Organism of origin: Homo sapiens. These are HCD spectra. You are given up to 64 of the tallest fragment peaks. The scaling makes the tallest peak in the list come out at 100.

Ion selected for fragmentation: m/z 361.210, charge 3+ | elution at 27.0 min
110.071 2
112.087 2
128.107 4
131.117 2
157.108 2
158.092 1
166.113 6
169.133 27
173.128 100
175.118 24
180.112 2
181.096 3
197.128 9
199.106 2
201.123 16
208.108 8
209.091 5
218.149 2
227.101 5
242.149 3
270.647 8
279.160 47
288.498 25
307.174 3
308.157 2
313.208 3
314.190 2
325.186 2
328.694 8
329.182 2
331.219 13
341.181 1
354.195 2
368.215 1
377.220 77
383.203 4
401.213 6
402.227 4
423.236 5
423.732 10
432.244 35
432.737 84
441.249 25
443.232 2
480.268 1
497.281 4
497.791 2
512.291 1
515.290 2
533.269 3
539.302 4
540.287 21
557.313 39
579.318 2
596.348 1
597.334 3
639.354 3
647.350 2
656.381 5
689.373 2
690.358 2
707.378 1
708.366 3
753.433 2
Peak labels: 175.12 [y(1) +R]; 331.22 [y(2) +R]; 166.11 [y(2)(2+)]; 557.31 [y(4) +PE]; 279.16 [y(4)(2+)]; 656.38 [y(5) +V]; 328.69 [y(5)(2+)]; 753.43 [y(6) +P]; 377.22 [y(6)(2+)]; 441.25 [y(7)(2+) +Q]; 497.79 [y(8)(2+) +L]; 201.12 [b(2) +SL]; 329.18 [b(3) +Q]; 157.11 [y(1)-H2O]; 158.09 [y(1)-NH3]; 313.21 [y(2)-H2O]; 314.19 [y(2)-NH3]; 443.23 [y(3)-NH3]; 539.30 [y(4)-H2O]; 540.29 [y(4)-NH3]; 270.65 [y(4)-NH3(2+)]; 639.35 [y(5)-NH3]; 368.22 [y(6)-H2O(2+)]; 432.24 [y(7)-H2O(2+)]; 432.74 [y(7)-NH3(2+)]; 173.13 [a(2)]; 169.13 [int PV-CO]; 197.13 [int PV]; 199.11 [int PE-CO]; 209.09 [int PE-H2O]; 227.10 [int PE]; 242.15 [int LQ]; 325.19 [int QPV]; 383.20 [int PER]; 579.32 [int PVPER]; 112.09 [immonium R-NH3]
Top hit: SLQPVPERR
Est. probability: 0.90
Also possible: none close
Calculated monoisotopic mass: 1080.6040 Da
Share of listed intensity explained: 85%
Protein: Xaa-Pro aminopeptidase 3 (XPNPEP3, Q9NQH7)
Position in protein: 32-40
Organism: Homo sapiens
Neutral mass: 1080.608 Da